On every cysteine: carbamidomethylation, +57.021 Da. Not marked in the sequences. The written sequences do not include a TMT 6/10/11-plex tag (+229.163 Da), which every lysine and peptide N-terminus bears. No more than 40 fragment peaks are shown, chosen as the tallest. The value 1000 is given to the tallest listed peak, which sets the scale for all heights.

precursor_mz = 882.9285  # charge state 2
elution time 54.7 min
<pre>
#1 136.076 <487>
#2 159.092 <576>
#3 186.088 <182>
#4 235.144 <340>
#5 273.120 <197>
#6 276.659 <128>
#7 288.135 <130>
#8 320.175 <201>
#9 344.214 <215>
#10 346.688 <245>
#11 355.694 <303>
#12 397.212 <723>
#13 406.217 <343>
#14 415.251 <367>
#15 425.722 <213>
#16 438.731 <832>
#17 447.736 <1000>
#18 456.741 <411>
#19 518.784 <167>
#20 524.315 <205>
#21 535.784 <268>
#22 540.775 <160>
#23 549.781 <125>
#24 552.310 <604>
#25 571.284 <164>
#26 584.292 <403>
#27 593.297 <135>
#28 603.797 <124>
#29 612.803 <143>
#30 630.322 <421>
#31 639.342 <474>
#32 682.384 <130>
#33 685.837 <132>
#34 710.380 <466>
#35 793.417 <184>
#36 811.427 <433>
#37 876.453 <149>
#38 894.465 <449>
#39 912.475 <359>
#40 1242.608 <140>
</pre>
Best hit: NAHSATTWSGQYVGG, 99%
Modifications: only the fixed ones
Elemental formula: C74[13C]4H114N21[15N]O25
Theoretical neutral mass: 1763.8430 Da
Mass error: -0.3 ppm
Intensity explained: 64%
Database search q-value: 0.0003
From protein: Streptavidin (P22629)
Taxon: Streptomyces avidinii
Matched peaks: 447.74 [b7-H2O++]; 552.31 [b3+]; 159.09 [immonium W]; 136.08 [immonium Y]; 639.34 [b4+]; 710.38 [b5+]; 894.47 [b7-H2O+]; 811.43 [b6+]; 456.74 [b7++]; 584.29 [b9-H2O++]; 415.25 [b2+]; 912.48 [b7+]; 344.21 [b1+]; 524.32 [a3+]; 273.12 [internal-SGQ]; 793.42 [b6-H2O+]; 186.09 [internal-GQ]; 540.78 [b8-H2O++]; 612.80 [b10-H2O++]; 1242.61 [b10+]; 593.30 [b9++]; 685.84 [b11++]; 288.14 [internal-TW]; 682.38 [a5+]; 549.78 [b8++]

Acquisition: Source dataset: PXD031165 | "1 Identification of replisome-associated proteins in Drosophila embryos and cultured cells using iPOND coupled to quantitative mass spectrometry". Species of origin: Drosophila melanogaster. Conditions of this sample: extract: iPOND streptavidin pull-down of EdU-labelled nascent chromatin; multiplexed conditions: EdU pulse and thymidine chase replicates. Enzyme: trypsin. The fragmentation method was HCD.